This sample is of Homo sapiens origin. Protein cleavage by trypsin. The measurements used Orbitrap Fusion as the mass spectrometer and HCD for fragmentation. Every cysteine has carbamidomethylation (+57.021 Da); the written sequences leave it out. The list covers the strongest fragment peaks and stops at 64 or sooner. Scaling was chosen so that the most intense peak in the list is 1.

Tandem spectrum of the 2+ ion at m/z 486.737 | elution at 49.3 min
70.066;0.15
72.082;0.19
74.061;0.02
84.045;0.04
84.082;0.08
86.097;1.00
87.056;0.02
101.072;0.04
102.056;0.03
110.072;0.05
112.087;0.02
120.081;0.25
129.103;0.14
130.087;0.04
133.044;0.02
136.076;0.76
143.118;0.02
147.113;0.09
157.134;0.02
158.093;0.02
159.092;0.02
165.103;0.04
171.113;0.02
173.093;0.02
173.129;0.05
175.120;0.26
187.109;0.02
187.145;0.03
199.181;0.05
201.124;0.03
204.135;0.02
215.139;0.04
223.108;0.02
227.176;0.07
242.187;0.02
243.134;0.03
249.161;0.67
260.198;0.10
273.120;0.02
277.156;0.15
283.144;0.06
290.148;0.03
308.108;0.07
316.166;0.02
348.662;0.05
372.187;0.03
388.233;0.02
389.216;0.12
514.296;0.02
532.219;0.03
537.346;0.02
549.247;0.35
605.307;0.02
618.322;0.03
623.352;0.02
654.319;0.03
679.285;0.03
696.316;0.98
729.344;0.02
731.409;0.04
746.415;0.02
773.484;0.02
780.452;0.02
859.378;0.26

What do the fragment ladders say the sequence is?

Precursor m/z = 486.737, charge = 2+, neutral mass = 971.459 Da.

y ladder as read from the C-terminus, with water plus a proton (19.018) as the base:
y1 175.120: +156.102 = R
y2 290.148: +115.028 = D
y3 389.216: +99.068 = V
y4 549.247: +160.031 = C(+57.02)
y5 696.316: +147.069 = F
y6 859.378: +163.062 = Y
MH+ exceeds the last y ion by 113.09, corresponding to L/I

Peptide matched to the spectrum: LYFCVDR, computed mass 971.453 Da. The ladders do not distinguish L from I.

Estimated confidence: very high
Annotation:
ion	m/z
y1 +R	175.120
y2 +D	290.148
y3 +V	389.216
y4 +C	549.247
y5 +F	696.316
y5++	348.662
y6 +Y	859.378
b2 +LY	277.156
y1-NH3	158.093
y2-NH3	273.120
y3-NH3	372.187
y4-NH3	532.219
y5-NH3	679.285
a2	249.161
int. FC	308.108
imm(V)	72.082
imm(L/I)	86.097
imm(R-NH3)	112.087
imm(F)	120.081
imm(C(cam))	133.044
imm(Y)	136.076